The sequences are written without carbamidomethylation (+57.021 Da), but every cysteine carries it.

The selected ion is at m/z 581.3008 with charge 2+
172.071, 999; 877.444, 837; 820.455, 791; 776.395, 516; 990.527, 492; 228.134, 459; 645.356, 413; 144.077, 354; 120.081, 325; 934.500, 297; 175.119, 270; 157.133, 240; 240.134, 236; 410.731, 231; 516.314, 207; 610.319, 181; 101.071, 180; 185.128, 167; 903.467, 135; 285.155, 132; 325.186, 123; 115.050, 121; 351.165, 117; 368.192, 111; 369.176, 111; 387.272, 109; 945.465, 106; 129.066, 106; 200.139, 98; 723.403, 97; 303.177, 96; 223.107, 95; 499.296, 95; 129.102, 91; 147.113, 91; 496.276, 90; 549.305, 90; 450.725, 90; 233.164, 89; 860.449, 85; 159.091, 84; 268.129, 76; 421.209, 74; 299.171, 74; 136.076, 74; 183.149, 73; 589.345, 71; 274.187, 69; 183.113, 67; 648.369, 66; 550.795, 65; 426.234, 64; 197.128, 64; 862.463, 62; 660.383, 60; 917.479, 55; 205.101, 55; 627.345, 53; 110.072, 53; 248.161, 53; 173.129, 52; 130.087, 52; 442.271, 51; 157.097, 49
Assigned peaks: 172.071: b1+ | 877.444: y7+ | 776.395: y6+ | 990.527: y8+ | 645.356: y5+ | 144.077: a1+ | 175.119: y1+ | 516.314: y4+ | 101.071: Q immonium | 285.155: b2+ | 368.192: b3-H2O+ | 369.176: b3-NH3+ | 387.272: y3+ | 268.129: b2-NH3+ | 274.187: y2+ | 627.345: y5-H2O+
Best candidate: [+43.0058]-QITMEELVR, 99%
Mods: carbamylation on the N-terminus
Molecular formula: C48H84N14O17S
Precursor mass error: +0.9 ppm
Explained intensity: 45%
Protein's organism: Homo sapiens
Observed mass: 1160.587 Da

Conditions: The sample was taken from Homo sapiens. Protein cleavage by trypsin. Precursors were fragmented using HCD.